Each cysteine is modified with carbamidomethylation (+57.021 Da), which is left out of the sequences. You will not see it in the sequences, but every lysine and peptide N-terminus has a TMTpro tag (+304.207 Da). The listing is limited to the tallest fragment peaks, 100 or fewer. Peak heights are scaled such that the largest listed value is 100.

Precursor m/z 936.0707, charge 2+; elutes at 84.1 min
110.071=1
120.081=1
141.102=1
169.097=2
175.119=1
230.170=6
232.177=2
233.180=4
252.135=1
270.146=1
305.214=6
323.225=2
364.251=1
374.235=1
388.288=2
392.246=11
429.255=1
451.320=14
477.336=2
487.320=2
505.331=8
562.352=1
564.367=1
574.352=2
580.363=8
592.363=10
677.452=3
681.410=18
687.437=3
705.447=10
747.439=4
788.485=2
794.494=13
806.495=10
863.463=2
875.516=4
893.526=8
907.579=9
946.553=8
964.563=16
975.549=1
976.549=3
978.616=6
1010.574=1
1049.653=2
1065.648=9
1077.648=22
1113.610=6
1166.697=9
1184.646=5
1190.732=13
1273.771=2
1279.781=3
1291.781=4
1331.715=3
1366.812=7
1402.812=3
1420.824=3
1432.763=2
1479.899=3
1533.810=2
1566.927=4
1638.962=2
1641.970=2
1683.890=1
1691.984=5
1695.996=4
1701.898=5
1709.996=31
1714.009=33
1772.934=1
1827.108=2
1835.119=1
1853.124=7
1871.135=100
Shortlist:
1. SISLTSALLTEK (0.99)
Mods: only the fixed ones; Chemical formula: C71[13C]14H149N15[15N]4O26; Calculated mass: 1870.1272 Da; Precursor error: -0.2 ppm; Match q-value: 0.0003; Neutral mass: 1870.127 Da; Order not shown by the fragments: none
Assigned peaks:
305.214  tag ion
364.251  a1
392.246  b1
451.320  y1
477.336  a2
487.320  b2-18
505.331  b2
562.352  y2-18
564.367  a3
574.352  b3-18
580.363  y2
592.363  b3
677.452  a4
681.410  y3
687.437  b4-18
705.447  b4
788.485  b5-18
794.494  y4
806.495  b5
875.516  b6-18
893.526  b6
907.579  y5
946.553  b7-18
964.563  b7
978.616  y6
1049.653  a8
1065.648  y7
1077.648  b8
1166.697  y8
1190.732  b9
1273.771  b10-18
1279.781  y9
1291.781  b10
1366.812  y10
1402.812  b11-18
1420.824  b11
1479.899  y11
1871.135  precursor

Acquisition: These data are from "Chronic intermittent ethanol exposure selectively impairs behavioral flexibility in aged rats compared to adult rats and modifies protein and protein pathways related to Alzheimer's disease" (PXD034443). Material from Rattus norvegicus was analysed. Recorded for this sample: material: hippocampus; time: aged (70 weeks old at start); tmt mix: ethanol gavage and water gavage rats; fraction: 15. The digestion used trypsin. Mass spectrometer: Q Exactive HF.